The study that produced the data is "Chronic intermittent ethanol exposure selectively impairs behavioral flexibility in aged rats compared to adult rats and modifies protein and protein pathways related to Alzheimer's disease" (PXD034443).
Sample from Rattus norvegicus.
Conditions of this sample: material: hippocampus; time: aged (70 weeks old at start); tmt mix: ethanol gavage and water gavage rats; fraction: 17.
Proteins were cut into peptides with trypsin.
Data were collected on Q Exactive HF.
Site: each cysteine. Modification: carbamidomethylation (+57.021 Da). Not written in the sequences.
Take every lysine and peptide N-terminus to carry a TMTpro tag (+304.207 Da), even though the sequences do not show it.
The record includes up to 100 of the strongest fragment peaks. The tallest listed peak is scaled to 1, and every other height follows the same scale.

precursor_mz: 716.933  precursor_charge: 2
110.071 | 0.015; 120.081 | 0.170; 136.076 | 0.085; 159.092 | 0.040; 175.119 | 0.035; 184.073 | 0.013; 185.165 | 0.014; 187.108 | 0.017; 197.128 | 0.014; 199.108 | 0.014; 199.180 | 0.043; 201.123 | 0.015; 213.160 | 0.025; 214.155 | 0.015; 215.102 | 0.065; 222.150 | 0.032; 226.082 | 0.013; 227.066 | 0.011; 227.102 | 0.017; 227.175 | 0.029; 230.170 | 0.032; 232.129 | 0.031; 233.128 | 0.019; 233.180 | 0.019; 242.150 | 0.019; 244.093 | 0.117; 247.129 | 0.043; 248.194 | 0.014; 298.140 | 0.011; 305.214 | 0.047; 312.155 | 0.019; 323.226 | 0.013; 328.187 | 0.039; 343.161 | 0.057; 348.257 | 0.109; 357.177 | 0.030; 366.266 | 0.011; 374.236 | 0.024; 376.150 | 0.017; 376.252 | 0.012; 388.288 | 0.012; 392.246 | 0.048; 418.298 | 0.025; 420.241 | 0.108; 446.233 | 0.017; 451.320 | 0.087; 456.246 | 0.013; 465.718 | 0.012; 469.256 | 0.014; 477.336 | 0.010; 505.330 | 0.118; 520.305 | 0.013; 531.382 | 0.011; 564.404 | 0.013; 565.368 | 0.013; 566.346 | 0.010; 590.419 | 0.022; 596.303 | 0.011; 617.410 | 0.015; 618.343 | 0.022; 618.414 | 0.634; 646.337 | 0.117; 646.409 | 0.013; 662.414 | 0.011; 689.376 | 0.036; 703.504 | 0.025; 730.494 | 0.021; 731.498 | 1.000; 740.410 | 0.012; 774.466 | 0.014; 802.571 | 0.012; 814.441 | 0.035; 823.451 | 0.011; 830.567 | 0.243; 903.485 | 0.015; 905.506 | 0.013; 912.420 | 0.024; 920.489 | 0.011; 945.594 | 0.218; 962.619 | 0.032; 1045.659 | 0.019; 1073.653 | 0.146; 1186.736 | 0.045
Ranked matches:
1) SLLLVDQLID - 99%
Mods: only the fixed ones
Calculated monoisotopic mass: 1431.8509 Da
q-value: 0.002
Neutral mass: 1431.851 Da
Stretches of unproven order: I9-D10
Interpreted peaks: 247.129: y2, 392.246: b1, 505.330: b2, 618.414: b3, 731.498: b4, 830.567: b5, 945.594: b6, 1073.653: b7, 1186.736: b8, 477.336: a2, 590.419: a3, 703.504: a4, 802.571: a5, 1045.659: a7, 185.165: LV-CO internal, 187.108: VD-CO internal, 199.180: LL-CO internal, 213.160: LV internal, 214.155: QL-CO internal, 215.102: VD internal, 227.175: LL internal, 242.150: QL internal, 244.093: DQ internal, 328.187: LVD internal, 343.161: VDQ internal, 357.177: DQL internal, 456.246: LVDQ internal, 305.214: intact tag